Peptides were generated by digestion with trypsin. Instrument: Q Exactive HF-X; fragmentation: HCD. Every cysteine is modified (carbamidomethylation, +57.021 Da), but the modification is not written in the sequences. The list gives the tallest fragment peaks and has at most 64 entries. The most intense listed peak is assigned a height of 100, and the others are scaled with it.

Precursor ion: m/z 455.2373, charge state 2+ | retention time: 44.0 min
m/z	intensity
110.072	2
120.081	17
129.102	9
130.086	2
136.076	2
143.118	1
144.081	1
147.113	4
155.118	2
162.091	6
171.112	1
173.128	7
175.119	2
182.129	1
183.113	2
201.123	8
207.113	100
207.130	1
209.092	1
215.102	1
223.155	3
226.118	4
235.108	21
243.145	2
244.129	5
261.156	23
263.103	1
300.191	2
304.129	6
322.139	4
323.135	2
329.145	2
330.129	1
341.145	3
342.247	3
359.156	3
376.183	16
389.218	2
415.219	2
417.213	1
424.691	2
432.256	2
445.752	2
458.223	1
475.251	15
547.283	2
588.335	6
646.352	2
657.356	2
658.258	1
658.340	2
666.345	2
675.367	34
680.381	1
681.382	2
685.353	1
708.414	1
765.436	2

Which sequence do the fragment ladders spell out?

Since the precursor at m/z 455.2373 has charge 2+, its neutral mass is 908.460 Da.

y ladder from the C-terminus, baseline water + proton = 19.018:
y1 147.113: +128.095 = K
y2 261.156: +114.043 = N
y3 376.183: +115.027 = D
y4 475.251: +99.068 = V
y5 588.335: +113.084 = L/I
y6 675.367: +87.032 = S
Last y ion to MH+: 234.10 = possibly A + Y, or F + S, or H + P (order not shown)

The b series goes from the N-terminus, and its starting value is a proton (1.007):
b2 235.108: +234.101 = possibly A + Y, or F + S, or H + P (order not shown)
b3 322.139: +87.031 = S

These singly charged ions give only part of the sequence: <gap 234.101>SLVDNK. L = Leu or Ile.

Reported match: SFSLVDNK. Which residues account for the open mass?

234.101: SF, 234.100 by calculation
The whole peptide comes to 908.460 Da, against 908.460 measured.

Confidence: 0.99
Annotation: 120.081 imm F, 129.102 y1-H2O+, 130.086 y1-NH3+, 147.113 y1+, 173.128 SL-CO internal, 183.113 SL-H2O internal, 201.123 SL internal, 207.113 a2+, 215.102 VD internal, 235.108 b2+, 243.145 y2-H2O+, 244.129 y2-NH3+, 261.156 y2+, 300.191 SLV internal, 304.129 b3-H2O+, 322.139 b3+, 329.145 VDN internal, 359.156 y3-NH3+, 376.183 y3+, 415.219 SLVD internal, 417.213 b4-H2O+, 458.223 y4-NH3+, 475.251 y4+, 588.335 y5+, 657.356 y6-H2O+, 658.340 y6-NH3+, 675.367 y6+